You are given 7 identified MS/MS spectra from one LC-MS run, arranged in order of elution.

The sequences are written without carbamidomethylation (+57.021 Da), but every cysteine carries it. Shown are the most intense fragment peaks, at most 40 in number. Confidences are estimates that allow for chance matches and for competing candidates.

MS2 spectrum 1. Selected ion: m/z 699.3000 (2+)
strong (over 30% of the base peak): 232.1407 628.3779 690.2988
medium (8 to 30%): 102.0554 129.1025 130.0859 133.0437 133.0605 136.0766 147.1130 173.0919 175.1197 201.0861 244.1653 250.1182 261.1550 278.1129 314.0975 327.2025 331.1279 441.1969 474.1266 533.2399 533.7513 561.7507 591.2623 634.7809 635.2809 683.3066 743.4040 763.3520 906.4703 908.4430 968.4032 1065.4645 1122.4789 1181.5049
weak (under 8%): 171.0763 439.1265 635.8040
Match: ESN[Deamidated]CYDPERVK (confidence 0.99)
Order not shown by the fragments: P7-V10
Annotated peaks: 628.3779 (y5), 690.2988 (precursor-H2O++), 147.1130 (y1), 906.4703 (y7), 136.0766 (imm(Y)), 743.4040 (y6), 129.1025 (y1-H2O), 133.0437 (imm(C(cam))), 533.7513 (y8++), 130.0859 (y1-NH3), 634.7809 (y10++), 102.0554 (a1), 591.2623 (y9++), 474.1266 (b4-H2O), 314.0975 (b3-H2O), 439.1265 (int. N[Deamidated]CY)

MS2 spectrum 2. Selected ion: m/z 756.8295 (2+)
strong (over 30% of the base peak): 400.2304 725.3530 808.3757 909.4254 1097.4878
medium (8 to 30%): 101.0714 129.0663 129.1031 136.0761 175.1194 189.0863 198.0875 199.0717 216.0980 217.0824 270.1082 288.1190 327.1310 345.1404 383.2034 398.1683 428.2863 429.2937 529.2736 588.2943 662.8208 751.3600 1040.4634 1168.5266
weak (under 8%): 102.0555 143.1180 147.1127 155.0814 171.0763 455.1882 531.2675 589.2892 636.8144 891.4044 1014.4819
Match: GASQ[Deamidated]AGMTGYGMPRQ (confidence 0.99)
Order not shown by the fragments: G1-A2, P13-Q15
Annotated peaks: 1097.4878 (y10), 909.4254 (y8), 808.3757 (y7), 400.2304 (y3), 1168.5266 (y11), 588.2943 (y5), 1040.4634 (y9), 327.1310 (b4-H2O), 216.0980 (b3), 199.0717 (int. SQ[Deamidated]-H2O), 217.0824 (int. SQ[Deamidated]), 288.1190 (int. ASQ[Deamidated]), 129.0663 (b2), 751.3600 (y6), 101.0714 (a2), 198.0875 (b3-H2O), 383.2034 (y3-NH3), 136.0761 (imm(Y)), 345.1404 (b4), 189.0863 (int. SQ[Deamidated]-CO), 398.1683 (b5-H2O), 270.1082 (int. ASQ[Deamidated]-H2O), 455.1882 (b6-H2O), 531.2675 (y4), 891.4044 (y8-H2O)

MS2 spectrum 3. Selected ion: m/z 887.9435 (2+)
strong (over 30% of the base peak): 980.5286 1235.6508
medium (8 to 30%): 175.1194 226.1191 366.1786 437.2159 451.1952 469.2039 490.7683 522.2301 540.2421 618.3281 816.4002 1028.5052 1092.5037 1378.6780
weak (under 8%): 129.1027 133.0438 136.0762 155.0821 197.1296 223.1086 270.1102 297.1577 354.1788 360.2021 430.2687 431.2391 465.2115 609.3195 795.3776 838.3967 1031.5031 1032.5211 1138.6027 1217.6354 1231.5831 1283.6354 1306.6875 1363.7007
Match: ADGPAGAPGTPGPQGIAGQR (confidence 0.90)
Order not shown by the fragments: A1-A5, G9-T10, P11-G15, G18-Q19
Annotated peaks: 1235.6508 (y13), 980.5286 (y10), 540.2421 (b7), 618.3281 (y13++), 522.2301 (b7-H2O), 451.1952 (b6-H2O), 490.7683 (y10++), 437.2159 (int. PGPQG), 469.2039 (b6), 175.1194 (y1), 226.1191 (int. PQ), 1363.7007 (y15), 431.2391 (y4), 155.0821 (int. GP), 1306.6875 (y14), 360.2021 (y3), 1231.5831 (b15), 1217.6354 (y13-H2O), 609.3195 (y13-H2O++), 297.1577 (int. PAGA), 1138.6027 (y12), 270.1102 (int. DGP)

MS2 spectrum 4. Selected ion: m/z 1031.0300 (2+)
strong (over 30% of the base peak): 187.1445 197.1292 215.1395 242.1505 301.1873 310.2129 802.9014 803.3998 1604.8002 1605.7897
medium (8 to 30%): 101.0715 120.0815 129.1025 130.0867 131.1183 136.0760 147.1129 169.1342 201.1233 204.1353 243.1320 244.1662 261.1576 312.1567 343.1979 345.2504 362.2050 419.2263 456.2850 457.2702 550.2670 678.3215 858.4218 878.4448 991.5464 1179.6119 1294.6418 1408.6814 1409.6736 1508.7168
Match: LTLQPVDN[Deamidated]STISLQMGTNK (confidence 0.98)
Order not shown by the fragments: L1-T2, L3-Q4, S9-I11, S12-L13
Annotated peaks: 1605.7897 (y15), 310.2129 (b3-H2O), 215.1395 (b2), 803.3998 (y15++), 242.1505 (int. LQ), 187.1445 (a2), 197.1292 (b2-H2O), 878.4448 (y8), 101.0715 (imm(Q)), 147.1129 (y1), 1409.6736 (y13), 550.2670 (y5), 129.1025 (y1-H2O), 678.3215 (y6), 456.2850 (b4), 858.4218 (y16-H2O++), 201.1233 (int. IS), 419.2263 (y4), 312.1567 (int. PVD), 1294.6418 (y12), 1179.6119 (y11), 130.0867 (y1-NH3), 261.1576 (y2), 362.2050 (y3), 343.1979 (int. TLQ), 1508.7168 (y14)

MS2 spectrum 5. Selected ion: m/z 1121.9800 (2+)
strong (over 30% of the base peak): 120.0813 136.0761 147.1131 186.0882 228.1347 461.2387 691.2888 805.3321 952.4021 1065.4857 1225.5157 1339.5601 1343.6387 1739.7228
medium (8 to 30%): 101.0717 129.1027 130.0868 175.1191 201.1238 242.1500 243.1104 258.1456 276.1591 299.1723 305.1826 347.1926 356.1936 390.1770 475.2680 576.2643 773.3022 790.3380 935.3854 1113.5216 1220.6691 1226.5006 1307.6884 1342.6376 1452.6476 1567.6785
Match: INAGFGDDLNCIFNDDNAEK at M+1 (confidence 0.90)
Order not shown by the fragments: I1-N2, G6-D7
Annotated peaks: 952.4021 (y8), 805.3321 (y7), 228.1347 (b2), 120.0813 (imm(F)), 1065.4857 (y9), 1339.5601 (y11), 1225.5157 (y10), 1739.7228 (y15), 691.2888 (y6), 147.1131 (y1), 461.2387 (y4), 186.0882 (int. NA), 129.1027 (y1-H2O), 576.2643 (y5), 243.1104 (int. NAG), 299.1723 (b3), 356.1936 (b4), 390.1770 (int. NAGF), 276.1591 (y2), 347.1926 (y3), 1452.6476 (y12), 130.0868 (y1-NH3), 258.1456 (y2-H2O), 1567.6785 (y13), 790.3380 (b8)

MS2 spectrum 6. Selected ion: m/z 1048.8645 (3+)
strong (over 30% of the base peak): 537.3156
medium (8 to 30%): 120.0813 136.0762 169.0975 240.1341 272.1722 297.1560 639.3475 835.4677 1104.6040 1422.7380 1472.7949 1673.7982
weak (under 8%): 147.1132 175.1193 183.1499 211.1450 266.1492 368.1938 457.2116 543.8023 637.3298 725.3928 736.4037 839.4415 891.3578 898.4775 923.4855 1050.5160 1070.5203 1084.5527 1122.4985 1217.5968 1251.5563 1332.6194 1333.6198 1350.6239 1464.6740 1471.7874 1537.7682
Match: PAAGLSAAPVPTAPAAGAPLMDFGN[Deamidated]DFVPPAPR (confidence 0.90)
Order not shown by the fragments: P1-A2, L5-A8, P11-A13, P14-A18, P19-M21, G24-N25, D26-V28, P29-A31
Annotated peaks: 537.3156 (y5), 835.4677 (b10), 639.3475 (b8), 1673.7982 (y15), 1104.6040 (b13), 272.1722 (y2), 120.0813 (imm(F)), 240.1341 (b3), 297.1560 (b4), 1472.7949 (b18 13C), 169.0975 (b2), 211.1450 (int. PL), 457.2116 (int. PLMD), 1471.7874 (b18), 183.1499 (int. PL-CO), 1070.5203 (y10), 368.1938 (int. PAAGA), 175.1193 (y1), 1333.6198 (y12 13C), 1332.6194 (y12), 1217.5968 (y11), 898.4775 (y8), 266.1492 (int. PPA), 736.4037 (b9)

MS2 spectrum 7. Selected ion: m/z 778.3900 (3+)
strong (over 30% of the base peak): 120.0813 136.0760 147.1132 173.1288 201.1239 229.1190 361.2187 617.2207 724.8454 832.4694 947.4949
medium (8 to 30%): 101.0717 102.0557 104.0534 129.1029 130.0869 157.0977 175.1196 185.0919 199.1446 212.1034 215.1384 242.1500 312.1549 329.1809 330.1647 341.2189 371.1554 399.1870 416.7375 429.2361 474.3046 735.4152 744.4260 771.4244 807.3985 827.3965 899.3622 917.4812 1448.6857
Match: DLTSIQLLPSGEMDPNFISVR at M+1 (confidence 0.85); alternatively DLTSIQ[Deamidated]LLPSGEMDPNFISVR (confidence 0.05)
Order not shown by the fragments: D1-L2, S4-L7, P9-M13, N16-F17, S19-V20
Annotated peaks (first sequence): 832.4694 (y7), 201.1239 (a2), 120.0813 (imm(F)), 229.1190 (b2), 617.2207 (int. PSGEMD), 724.8454 (y13++), 947.4949 (y8), 361.2187 (y3), 104.0534 (imm(M)), 242.1500 (int. IQ), 102.0557 (imm(E)), 1448.6857 (y13), 175.1196 (y1), 371.1554 (int. PSGE), 101.0717 (imm(Q)), 771.4244 (b7), 330.1647 (b3), 416.7375 (y7++), 185.0919 (int. PS), 474.3046 (y4), 735.4152 (y6), 212.1034 (int. PN), 399.1870 (b4-H2O), 312.1549 (b3-H2O), 157.0977 (int. PS-CO), 215.1384 (int. LT), 329.1809 (int. SIQ)

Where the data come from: The sample was taken from Homo sapiens. HLA class I peptidomes were profiled by immunoprecipitation and LC-MS/MS across several cancer cell lines and primary fibroblasts to examine how protein abundance and turnover shape antigen presentation. Peptides from multiple allelic binding specificities were identified, and binding motifs were determined. Tandem mass spectra were obtained by HCD.